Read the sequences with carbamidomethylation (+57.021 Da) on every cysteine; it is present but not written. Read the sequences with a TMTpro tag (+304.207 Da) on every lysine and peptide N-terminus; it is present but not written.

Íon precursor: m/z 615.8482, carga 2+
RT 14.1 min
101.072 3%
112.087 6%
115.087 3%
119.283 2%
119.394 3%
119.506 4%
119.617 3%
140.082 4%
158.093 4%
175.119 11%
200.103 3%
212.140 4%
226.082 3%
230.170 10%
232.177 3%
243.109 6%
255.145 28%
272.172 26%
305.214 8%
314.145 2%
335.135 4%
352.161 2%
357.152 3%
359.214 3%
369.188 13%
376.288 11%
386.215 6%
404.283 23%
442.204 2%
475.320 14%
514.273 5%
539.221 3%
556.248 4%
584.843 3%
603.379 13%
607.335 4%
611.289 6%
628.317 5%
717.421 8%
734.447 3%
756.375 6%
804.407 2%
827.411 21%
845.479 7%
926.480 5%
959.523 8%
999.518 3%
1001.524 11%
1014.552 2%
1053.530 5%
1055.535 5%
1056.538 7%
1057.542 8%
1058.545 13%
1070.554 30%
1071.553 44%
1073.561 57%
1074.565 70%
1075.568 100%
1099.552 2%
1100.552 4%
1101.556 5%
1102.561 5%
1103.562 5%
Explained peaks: 175.12 (y1); 272.17 (y2); 386.22 (y3); 514.27 (y4); 628.32 (y5); 756.38 (y6); 827.41 (y7); 404.28 (b1); 475.32 (b2); 603.38 (b3); 717.42 (b4); 845.48 (b5); 959.52 (b6); 158.09 (y1-NH3); 255.15 (y2-NH3); 369.19 (y3-NH3); 611.29 (y5-NH3); 376.29 (a1); 607.34 (p-NH3++); 314.15 (internal-AQN); 357.15 (internal-NQN); 442.20 (internal-AQNQ); 101.07 (immonium Q); 112.09 (immonium R-NH3); 305.21 (tag ion)
Putative IDs: {"VAQNQNPR": "99%"}
PTMs: only the fixed ones | Elemental formula: C45[13C]7H88N16[15N]2O16 | Share of listed intensity explained: 35% | Backbone bonds with an ion: 7 of 7 | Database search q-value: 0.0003 | Measured neutral mass: 1229.682 Da | Order not shown by the fragments: none

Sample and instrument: The biological material was derived from Arabidopsis thaliana. Sample details: material: seedlings; medium: MS solid medium. Digestion enzyme: trypsin. MS/MS on Q Exactive HF, fragmentation by HCD.